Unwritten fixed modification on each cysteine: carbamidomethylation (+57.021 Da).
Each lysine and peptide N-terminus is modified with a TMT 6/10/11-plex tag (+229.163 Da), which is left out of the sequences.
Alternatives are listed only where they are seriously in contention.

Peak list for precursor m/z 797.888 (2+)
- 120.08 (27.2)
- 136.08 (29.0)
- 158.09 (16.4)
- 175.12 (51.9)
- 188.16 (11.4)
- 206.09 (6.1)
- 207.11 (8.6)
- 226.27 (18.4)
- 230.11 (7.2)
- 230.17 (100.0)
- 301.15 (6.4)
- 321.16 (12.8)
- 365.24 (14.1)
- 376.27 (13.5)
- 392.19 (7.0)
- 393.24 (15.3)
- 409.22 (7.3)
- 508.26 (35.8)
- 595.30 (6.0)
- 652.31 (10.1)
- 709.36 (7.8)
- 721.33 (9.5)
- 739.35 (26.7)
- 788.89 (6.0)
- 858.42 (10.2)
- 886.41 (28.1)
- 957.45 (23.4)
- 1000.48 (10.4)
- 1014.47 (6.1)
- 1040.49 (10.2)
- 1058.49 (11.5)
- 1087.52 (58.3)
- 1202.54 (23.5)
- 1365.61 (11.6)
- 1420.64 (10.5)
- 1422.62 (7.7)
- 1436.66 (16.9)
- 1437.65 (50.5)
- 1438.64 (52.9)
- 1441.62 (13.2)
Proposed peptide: YDSGSFATQAYR (99%)
Mods: only the fixed ones; Calculated mass: 1593.7626 Da; Cleavages seen: 10 of 11; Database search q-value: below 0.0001; Taxon: Homo sapiens; Residues whose order the peaks leave open: A10-Y11
What each peak is:
- 120.08 (27.2) imm. F
- 136.08 (29.0) imm. Y
- 158.09 (16.4) y1-NH3
- 175.12 (51.9) y1
- 188.16 (11.4) unknown
- 206.09 (6.1) unknown
- 207.11 (8.6) unknown
- 226.27 (18.4) unknown
- 230.11 (7.2) int TQ
- 230.17 (100.0) cleaved tag
- 301.15 (6.4) int ATQ
- 321.16 (12.8) y2-NH3
- 365.24 (14.1) a1
- 376.27 (13.5) unknown
- 392.19 (7.0) y3-NH3
- 393.24 (15.3) b1
- 409.22 (7.3) y3
- 508.26 (35.8) b2
- 595.30 (6.0) b3
- 652.31 (10.1) b4
- 709.36 (7.8) y6
- 721.33 (9.5) b5-H2O
- 739.35 (26.7) b5
- 788.89 (6.0) p-H2O²⁺
- 858.42 (10.2) a6
- 886.41 (28.1) b6
- 957.45 (23.4) b7
- 1000.48 (10.4) y9
- 1014.47 (6.1) unknown
- 1040.49 (10.2) b8-H2O
- 1058.49 (11.5) b8
- 1087.52 (58.3) y10
- 1202.54 (23.5) y11
- 1365.61 (11.6) unknown
- 1420.64 (10.5) b11
- 1422.62 (7.7) unknown
- 1436.66 (16.9) unknown
- 1437.65 (50.5) unknown
- 1438.64 (52.9) unknown
- 1441.62 (13.2) unknown

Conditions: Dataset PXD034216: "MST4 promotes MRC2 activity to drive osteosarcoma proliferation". The sample originates from Homo sapiens. Recorded for this sample: strain: SaOS-2; material: osteosarcoma cells; tmt mix: MST4 overexpression and empty vector control, three replicates each. The peptides result from digestion with trypsin. Mass spectrometer Orbitrap Fusion, fragmentation HCD.